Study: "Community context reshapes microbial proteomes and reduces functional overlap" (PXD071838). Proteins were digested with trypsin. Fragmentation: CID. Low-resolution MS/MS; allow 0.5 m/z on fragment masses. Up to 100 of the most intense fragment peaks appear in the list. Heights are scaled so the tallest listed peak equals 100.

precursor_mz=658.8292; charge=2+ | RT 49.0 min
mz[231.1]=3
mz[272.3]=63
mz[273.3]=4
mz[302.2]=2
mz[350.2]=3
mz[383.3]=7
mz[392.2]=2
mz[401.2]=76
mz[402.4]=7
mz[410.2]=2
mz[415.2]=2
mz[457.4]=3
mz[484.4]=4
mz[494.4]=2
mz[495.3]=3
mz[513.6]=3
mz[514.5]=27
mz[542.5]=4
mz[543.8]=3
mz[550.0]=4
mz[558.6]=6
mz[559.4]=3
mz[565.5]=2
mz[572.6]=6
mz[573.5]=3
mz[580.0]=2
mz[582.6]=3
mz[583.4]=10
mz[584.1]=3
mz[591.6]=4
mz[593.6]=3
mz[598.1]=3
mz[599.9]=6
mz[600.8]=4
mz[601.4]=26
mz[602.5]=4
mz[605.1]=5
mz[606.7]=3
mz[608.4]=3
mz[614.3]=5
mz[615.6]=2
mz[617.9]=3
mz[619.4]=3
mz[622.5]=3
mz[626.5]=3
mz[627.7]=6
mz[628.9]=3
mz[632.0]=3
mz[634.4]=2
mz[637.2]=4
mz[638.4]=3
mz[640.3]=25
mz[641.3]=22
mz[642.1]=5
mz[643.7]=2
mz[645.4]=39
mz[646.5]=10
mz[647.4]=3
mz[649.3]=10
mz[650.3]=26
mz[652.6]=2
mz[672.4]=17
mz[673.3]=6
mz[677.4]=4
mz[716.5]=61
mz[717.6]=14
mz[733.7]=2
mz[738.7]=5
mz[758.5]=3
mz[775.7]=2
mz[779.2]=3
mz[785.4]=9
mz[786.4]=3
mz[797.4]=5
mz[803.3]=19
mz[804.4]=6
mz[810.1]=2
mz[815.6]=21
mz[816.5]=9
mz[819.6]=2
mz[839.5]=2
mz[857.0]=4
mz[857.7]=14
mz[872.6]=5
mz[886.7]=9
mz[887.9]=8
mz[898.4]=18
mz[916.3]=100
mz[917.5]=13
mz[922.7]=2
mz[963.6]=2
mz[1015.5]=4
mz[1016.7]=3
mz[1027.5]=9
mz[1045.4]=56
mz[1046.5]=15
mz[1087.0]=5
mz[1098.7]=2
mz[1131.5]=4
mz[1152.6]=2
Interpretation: TEAEAVAMIEPR, probability 99%
Elemental formula: C55H93N15O20S
Backbone bonds with an ion: 9 of 11
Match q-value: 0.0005
From protein: Pyruvate, phosphate dikinase (SAMN02745229_00955, A0A1M5W8Z3)
Protein positions: 363-374
Organism: Butyrivibrio fibrisolvens
Order not shown by the fragments: T1-E2, P11-R12
Explained peaks:
ion	m/z
y(2)	272.3
y(3)	401.2
y(4)	514.5
y(5)	645.4
y(6)	716.5
y(7)	815.6
y(8)	886.7
b(2)	231.1
b(3)	302.2
b(6)	601.4
b(7)	672.4
b(8)	803.3
b(9)	916.3
b(10)	1045.4
y(3)-18	383.3
b(5)-18	484.4
b(6)-18	583.4
b(8)-18	785.4
b(9)-18	898.4
b(10)-18	1027.5
b(6) 13C	602.5
y(5) 13C	646.5
b(7) 13C	673.3
y(6) 13C	717.6
b(8)-18 13C	786.4
b(8) 13C	804.4
y(7) 13C	816.5
b(9) 13C	917.5
b(10) 13C	1046.5